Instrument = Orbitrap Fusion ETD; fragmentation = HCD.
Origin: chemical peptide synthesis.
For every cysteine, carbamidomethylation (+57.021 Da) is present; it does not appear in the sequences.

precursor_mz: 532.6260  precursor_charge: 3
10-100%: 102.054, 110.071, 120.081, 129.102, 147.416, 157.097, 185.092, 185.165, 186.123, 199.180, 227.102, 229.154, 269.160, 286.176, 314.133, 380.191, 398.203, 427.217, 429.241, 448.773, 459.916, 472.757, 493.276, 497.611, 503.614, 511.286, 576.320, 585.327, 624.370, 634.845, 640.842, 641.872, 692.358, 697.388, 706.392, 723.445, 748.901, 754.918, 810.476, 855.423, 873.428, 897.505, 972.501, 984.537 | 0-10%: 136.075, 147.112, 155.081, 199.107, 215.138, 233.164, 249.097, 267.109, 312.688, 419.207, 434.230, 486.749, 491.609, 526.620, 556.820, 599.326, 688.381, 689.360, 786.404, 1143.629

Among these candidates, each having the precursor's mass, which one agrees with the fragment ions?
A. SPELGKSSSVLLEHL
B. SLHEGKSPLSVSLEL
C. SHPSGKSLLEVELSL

Answer: A, SPELGKSSSVLLEHL. Matching the b and y ions to the spectrum gives 21 for A, 1 for B and 2 for C.

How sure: confident
Labelled peaks: 503.614 is y14^3; 624.370 is y5; 706.392 is y13^2; 269.160 is y2; 511.286 is y4; 157.097 is a2; 110.071 is Imm-H; 641.872 is y12^2; 585.327 is y11^2; 697.388 is y13-H2O^2; 185.092 is b2; 398.203 is y3; 314.133 is b3; 984.537 is y9; 380.191 is y3-H2O; 186.123 is internal-GK; 723.445 is y6; 227.102 is internal-PE; 754.918 is y14^2; 873.428 is b9; 810.476 is y7; 972.501 is b10; 897.505 is y8; 855.423 is b9-H2O; 493.276 is y4-H2O; 576.320 is y11-H2O^2; 427.217 is b4; 102.054 is Imm-E; 556.820 is y10^2; 249.097 is internal-EH-H2O; 267.109 is internal-EH; 312.688 is y5^2; 526.620 is precursor-H2O^3; 199.107 is internal-PE-CO; 786.404 is b8; 486.749 is b10^2